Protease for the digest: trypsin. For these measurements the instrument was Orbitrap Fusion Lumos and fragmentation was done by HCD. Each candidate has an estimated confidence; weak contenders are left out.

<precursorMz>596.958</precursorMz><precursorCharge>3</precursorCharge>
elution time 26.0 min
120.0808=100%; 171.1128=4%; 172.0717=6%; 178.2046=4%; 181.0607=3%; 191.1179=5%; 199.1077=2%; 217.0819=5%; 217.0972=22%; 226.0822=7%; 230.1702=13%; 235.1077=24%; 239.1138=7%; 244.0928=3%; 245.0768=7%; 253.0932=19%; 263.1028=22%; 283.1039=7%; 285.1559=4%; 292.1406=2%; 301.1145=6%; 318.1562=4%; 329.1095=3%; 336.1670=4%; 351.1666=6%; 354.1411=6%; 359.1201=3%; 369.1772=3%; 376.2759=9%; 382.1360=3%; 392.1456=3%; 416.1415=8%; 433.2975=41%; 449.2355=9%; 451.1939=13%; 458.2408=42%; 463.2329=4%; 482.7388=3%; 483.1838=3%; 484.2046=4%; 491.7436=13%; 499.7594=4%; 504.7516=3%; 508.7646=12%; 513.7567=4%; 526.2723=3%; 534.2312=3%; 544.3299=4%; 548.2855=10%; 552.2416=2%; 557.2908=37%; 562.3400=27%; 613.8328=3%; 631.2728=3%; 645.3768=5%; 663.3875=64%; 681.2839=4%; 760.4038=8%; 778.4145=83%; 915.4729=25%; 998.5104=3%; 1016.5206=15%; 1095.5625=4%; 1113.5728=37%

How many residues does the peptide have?
Number of residues: 14.

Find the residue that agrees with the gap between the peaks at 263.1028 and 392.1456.
Measured gap 129.0428 versus residue mass 129.0426: a match to glutamate (E).

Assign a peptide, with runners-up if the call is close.
FDENGLPTHDTEGK[+229.1629] - 99%

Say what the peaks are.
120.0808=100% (F immonium); 171.1128=4% (int GL); 172.0717=6% (int NG); 178.2046=4% (unknown); 181.0607=3% (unknown); 191.1179=5% (unknown); 199.1077=2% (int PT); 217.0819=5% (int DT); 217.0972=22% (unknown); 226.0822=7% (int EN-H2O); 230.1702=13% (intact tag); 235.1077=24% (a2); 239.1138=7% (int TH); 244.0928=3% (int EN); 245.0768=7% (int DE); 253.0932=19% (int HD); 263.1028=22% (b2); 283.1039=7% (int ENG-H2O); 285.1559=4% (int NGL); 292.1406=2% (unknown); 301.1145=6% (int ENG); 318.1562=4% (int PTH-H2O); 329.1095=3% (unknown); 336.1670=4% (int PTH); 351.1666=6% (unknown); 354.1411=6% (int THD); 359.1201=3% (int DEN); 369.1772=3% (unknown); 376.2759=9% (y1); 382.1360=3% (unknown); 392.1456=3% (b3); 416.1415=8% (int DENG); 433.2975=41% (y2); 449.2355=9% (y6-H2O++); 451.1939=13% (int PTHD); 458.2408=42% (y6++); 463.2329=4% (unknown); 482.7388=3% (unknown); 483.1838=3% (int HDTE); 484.2046=4% (unknown); 491.7436=13% (unknown); 499.7594=4% (y7-H2O++); 504.7516=3% (unknown); 508.7646=12% (y7++); 513.7567=4% (unknown); 526.2723=3% (unknown); 534.2312=3% (unknown); 544.3299=4% (y3-H2O); 548.2855=10% (y8-H2O++); 552.2416=2% (int PTHDT); 557.2908=37% (y8++); 562.3400=27% (y3); 613.8328=3% (y9++); 631.2728=3% (unknown); 645.3768=5% (y4-H2O); 663.3875=64% (y4); 681.2839=4% (int PTHDTE); 760.4038=8% (y5-H2O); 778.4145=83% (y5); 915.4729=25% (y6); 998.5104=3% (y7-H2O); 1016.5206=15% (y7); 1095.5625=4% (y8-H2O); 1113.5728=37% (y8)

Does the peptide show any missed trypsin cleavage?
No.

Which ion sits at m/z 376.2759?
What appears at m/z 376.2759 is y1, namely the last residue (K), charge 1+.

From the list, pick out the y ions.
y1, y2, y3, y4, y5, y6, y7, y8 and y9.

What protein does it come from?
Cysteine--tRNA ligase, cytoplasmic (Cars1, Q9ER72), residues 784 to 797.